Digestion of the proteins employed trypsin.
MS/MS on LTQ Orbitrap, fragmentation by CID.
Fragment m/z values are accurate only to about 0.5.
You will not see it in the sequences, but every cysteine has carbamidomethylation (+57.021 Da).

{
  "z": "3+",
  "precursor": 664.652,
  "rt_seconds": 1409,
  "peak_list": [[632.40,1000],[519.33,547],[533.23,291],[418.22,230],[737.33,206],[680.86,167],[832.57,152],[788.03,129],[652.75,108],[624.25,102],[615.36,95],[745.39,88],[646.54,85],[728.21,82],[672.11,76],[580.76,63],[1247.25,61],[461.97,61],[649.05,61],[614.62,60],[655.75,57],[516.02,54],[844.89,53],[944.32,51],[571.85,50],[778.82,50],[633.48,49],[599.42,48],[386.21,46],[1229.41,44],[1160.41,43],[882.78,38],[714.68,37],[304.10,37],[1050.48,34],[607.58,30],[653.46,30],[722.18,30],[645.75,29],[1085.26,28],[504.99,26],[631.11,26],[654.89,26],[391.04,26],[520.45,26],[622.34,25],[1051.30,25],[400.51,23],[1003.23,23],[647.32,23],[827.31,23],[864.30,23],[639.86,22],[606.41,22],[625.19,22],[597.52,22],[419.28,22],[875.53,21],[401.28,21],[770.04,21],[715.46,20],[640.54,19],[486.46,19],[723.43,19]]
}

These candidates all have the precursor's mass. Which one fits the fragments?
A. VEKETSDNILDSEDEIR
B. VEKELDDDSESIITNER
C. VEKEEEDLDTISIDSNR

B
Matches among the b and y ions: 4 for A, 21 for B and 4 for C.

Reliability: 99%
Peak annotations: 304.10 y2, 418.22 y3, 519.33 y4, 632.40 y5, 745.39 y6, 832.57 y7, 639.86 y11++, 599.42 b5, 944.32 b8, 1160.41 b10, 580.76 b10++, 624.25 b11++, 680.86 b12++, 737.33 b13++, 788.03 b14++, 844.89 b15++, 615.36 y5-NH3 or b11-H2O++, 728.21 b13-H2O++ or y6-NH3, 419.28 y3 M+1, 520.45 y4 M+1, 633.48 y5 M+1